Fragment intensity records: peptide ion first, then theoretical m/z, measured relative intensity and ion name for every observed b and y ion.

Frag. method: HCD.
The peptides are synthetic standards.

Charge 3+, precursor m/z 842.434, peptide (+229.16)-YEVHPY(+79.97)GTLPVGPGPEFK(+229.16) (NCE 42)
375.223: 1600 y4++
376.276: 6299 y1
379.705: 2400 b4++
393.234: 1500 b1
428.232: 500 b5++
452.260: 1200 y6++
480.771: 700 y7++
522.276: 8999 b2
523.344: 5698 y2
549.747: 2200 b6++
578.257: 1899 b7++
621.345: 9800 b3
628.781: 1200 b8++
635.374: 300 y10++
652.387: 1899 y3
685.323: 400 b9++
714.408: 400 y12++
749.440: 3501 y4
758.403: 10000 b4
806.461: 3501 y5
903.514: 2600 y6
960.535: 3201 y7
1059.604: 400 y8
1156.656: 1000 y9
1256.555: 200 b8

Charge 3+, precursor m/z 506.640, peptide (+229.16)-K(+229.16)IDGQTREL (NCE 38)
132.102: 833 y1
294.218: 2084 b1++
350.760: 1042 b2++
408.273: 10000 b3++
417.246: 208 y3
436.784: 1042 b4++
500.813: 4167 b5++
518.293: 417 y4
551.337: 2084 b6++
703.373: 6040 y6
818.400: 1250 y7
931.484: 1042 y8

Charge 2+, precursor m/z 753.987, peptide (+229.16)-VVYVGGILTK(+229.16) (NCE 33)
329.239: 10000 b1
376.276: 4900 y1
428.307: 8701 b2
477.323: 3501 y2
590.407: 3601 y3
591.370: 7500 b3
690.439: 6099 b4
703.492: 1000 y4
747.460: 1899 b5
760.513: 2700 y5
804.482: 2000 b6
817.534: 9800 y6
916.603: 4099 y7
917.566: 3101 b7
1030.650: 1200 b8
1079.666: 5200 y8
1131.698: 800 b9
1178.735: 5000 y9

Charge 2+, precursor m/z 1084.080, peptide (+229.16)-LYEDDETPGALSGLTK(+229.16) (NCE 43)
343.254: 10000 b1
376.276: 5498 y1
477.323: 4800 y2
506.318: 3501 b2
590.407: 1200 y3
635.360: 2400 b3
647.429: 2500 y4
734.461: 3000 y5
750.387: 4099 b4
847.545: 1100 y6
865.414: 6602 b5
918.582: 500 y7
975.604: 500 y8
994.457: 3101 b6
1072.656: 2200 y9
1095.504: 1600 b7
1173.704: 200 y10
1249.579: 600 b9
1302.747: 100 y11
1320.616: 400 b10
1417.774: 200 y12
1433.700: 200 b11

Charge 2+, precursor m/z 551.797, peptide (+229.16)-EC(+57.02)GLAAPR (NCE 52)
175.119: 5400 y1
272.172: 3301 y2
343.209: 1000 y3
359.213: 3201 b1
414.246: 1000 y4
519.243: 2900 b2
527.330: 200 y5
576.265: 10000 b3
584.352: 700 y6
689.349: 5801 b4
744.382: 1200 y7
760.386: 2100 b5
831.423: 100 b6

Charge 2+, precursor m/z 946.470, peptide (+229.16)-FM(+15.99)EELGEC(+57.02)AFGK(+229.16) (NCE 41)
376.276: 8970 y1
377.239: 8662 b1
433.297: 10000 y2
524.274: 721 b2
580.366: 5981 y3
620.316: 206 y9++
651.403: 4021 y4
653.317: 721 b3
782.359: 1649 b4
811.433: 4331 y5
895.443: 412 b5
940.476: 1237 y6
952.465: 515 b6
997.497: 4434 y7
1081.507: 515 b7
1110.582: 1959 y8
1239.624: 825 y9
1368.667: 1031 y10